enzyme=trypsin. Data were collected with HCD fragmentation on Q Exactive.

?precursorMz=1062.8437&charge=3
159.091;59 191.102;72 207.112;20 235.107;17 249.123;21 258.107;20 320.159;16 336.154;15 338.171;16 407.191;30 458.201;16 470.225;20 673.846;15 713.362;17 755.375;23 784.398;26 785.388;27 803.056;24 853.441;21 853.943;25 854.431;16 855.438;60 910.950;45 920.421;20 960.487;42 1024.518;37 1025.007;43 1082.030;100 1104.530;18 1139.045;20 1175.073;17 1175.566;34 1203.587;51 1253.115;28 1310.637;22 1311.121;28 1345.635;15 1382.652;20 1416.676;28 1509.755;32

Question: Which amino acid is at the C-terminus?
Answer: Alanine, i.e. A.

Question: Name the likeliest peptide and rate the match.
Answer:
  VIFHTDAAPSLGHYPVDVQDWGVDAASFTA (prob. 0.99)

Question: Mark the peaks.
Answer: 1082.03 (b20^2); 191.10 (y2); 855.44 (b8); 159.09 (imm W); 1203.59 (b22^2); 910.95 (b17^2); 960.49 (b18^2); 1024.52 (b19^2); 1175.57 (b21^2 13C); 1509.76 (b14); 407.19 (y4-H2O); 1253.12 (b23^2); 1416.68 (b27-NH3^2); 784.40 (b7); 853.94 (b16^2 13C); 755.38 (b14^2); 1310.64 (b24^2); 249.12 (FT internal); 853.44 (b16^2); 258.11 (DAA internal); 207.11 (SF-CO internal); 1175.07 (b21^2); 235.11 (SF internal); 713.36 (b6); 320.16 (y3-H2O); 458.20 (DWGV internal); 338.17 (y3); 673.85 (b13^2); 336.15 (SFT internal); 1345.64 (y26^2)

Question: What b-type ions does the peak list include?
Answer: b6, b7, b8, b13, b14, b16, b17, b18, b19, b20, b21, b22, b23 and b24.